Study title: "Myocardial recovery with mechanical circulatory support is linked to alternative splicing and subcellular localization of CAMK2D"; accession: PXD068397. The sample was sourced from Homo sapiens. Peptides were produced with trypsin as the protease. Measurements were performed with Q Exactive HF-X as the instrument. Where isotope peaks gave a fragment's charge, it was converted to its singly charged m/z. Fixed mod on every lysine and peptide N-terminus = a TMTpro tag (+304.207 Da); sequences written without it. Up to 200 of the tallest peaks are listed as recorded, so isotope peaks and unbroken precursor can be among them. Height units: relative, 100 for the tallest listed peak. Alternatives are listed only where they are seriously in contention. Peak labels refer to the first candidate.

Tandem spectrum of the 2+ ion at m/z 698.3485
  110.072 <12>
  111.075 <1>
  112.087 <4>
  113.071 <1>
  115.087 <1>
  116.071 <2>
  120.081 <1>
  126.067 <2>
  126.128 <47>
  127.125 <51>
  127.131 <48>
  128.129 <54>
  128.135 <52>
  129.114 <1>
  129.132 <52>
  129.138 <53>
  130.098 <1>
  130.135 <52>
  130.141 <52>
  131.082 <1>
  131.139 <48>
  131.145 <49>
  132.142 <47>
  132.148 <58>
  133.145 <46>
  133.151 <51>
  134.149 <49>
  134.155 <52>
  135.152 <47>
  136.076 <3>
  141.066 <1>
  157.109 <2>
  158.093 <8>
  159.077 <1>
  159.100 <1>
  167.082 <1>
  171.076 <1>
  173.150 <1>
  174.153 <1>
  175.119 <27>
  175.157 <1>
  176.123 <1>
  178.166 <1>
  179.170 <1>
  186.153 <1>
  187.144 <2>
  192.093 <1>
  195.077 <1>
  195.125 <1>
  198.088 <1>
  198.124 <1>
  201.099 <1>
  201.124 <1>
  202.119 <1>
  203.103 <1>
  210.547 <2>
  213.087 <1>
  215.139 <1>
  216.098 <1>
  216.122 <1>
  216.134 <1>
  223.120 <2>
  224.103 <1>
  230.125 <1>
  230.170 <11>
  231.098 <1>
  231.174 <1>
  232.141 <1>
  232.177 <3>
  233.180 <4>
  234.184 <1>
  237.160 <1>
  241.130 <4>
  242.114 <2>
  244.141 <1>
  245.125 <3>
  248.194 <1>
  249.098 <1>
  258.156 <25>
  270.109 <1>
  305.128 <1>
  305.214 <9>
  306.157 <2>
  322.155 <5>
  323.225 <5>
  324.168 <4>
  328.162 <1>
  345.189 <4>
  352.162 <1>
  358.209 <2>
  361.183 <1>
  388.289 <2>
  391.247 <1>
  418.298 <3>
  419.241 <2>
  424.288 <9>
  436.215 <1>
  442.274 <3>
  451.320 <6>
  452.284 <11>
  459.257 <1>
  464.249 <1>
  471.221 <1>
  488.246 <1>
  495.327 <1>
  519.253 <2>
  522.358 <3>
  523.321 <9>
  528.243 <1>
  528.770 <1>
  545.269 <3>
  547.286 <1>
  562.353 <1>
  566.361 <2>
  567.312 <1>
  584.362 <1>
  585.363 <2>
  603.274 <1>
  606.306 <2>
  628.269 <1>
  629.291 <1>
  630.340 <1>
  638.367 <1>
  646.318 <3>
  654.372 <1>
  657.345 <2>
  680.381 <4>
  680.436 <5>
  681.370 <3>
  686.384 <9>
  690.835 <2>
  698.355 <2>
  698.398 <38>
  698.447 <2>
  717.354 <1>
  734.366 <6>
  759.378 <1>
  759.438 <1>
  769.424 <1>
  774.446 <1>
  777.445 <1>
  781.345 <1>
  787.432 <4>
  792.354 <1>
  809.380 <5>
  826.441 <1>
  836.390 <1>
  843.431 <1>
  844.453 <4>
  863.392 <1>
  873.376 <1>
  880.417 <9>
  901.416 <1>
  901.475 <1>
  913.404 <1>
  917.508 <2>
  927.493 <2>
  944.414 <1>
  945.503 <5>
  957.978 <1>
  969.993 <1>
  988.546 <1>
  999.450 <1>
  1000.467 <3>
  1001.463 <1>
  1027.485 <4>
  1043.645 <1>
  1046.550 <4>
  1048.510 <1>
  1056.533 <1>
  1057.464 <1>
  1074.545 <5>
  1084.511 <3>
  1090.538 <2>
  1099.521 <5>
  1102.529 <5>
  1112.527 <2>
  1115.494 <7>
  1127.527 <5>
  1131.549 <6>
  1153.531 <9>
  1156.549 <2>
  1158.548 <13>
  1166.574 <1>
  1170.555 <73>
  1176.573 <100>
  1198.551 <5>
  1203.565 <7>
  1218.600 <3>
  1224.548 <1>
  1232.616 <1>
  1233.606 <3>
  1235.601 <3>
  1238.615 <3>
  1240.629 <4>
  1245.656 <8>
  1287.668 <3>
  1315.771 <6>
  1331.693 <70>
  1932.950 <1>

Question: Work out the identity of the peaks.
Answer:
- y1, 175.119
- y2, 322.155
- y7, 873.376
- y8, 944.414
- b1, 452.284
- b2, 523.321
- b3, 686.384
- b4, 787.432
- b5, 844.453
- b6, 945.503
- b7, 1074.545
- y1-H2O, 157.109
- y1-NH3, 158.093
- y2-CH4SO, 258.156
- y2-NH3, 305.128
- y4-CH4SO, 488.246
- y5-CH4SO, 545.269
- y6-CH4SO, 646.318
- y7-CH4SO, 809.380
- y8-CH4SO, 880.417
- b4-H2O, 769.424
- b5-H2O, 826.441
- b6-H2O, 927.493
- b7-H2O, 1056.533
- b8-H2O, 1203.565
- a1, 424.288
- a2, 495.327
- a4, 759.438
- a6, 917.508
- a7, 1046.550
- imm. R-NH3, 112.087
- imm. F, 120.081
- imm. R, 129.114
- imm. Y, 136.076
- whole tag, 305.214
- tag reporter, 126.128
- tag reporter, 127.125
- tag reporter, 127.131
- tag reporter, 128.129
- tag reporter, 128.135
- tag reporter, 129.132
- tag reporter, 129.138
- tag reporter, 130.135
- tag reporter, 130.141
- tag reporter, 131.139
- tag reporter, 131.145
- tag reporter, 132.142
- tag reporter, 132.148
- tag reporter, 133.145
- tag reporter, 133.151
- tag reporter, 134.149
- tag reporter, 134.155
- tag reporter, 135.152
- y1 13C, 176.123

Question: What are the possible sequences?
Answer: FAYTGTEM(ox)R
Chance of being right: 99%
Could also be: none close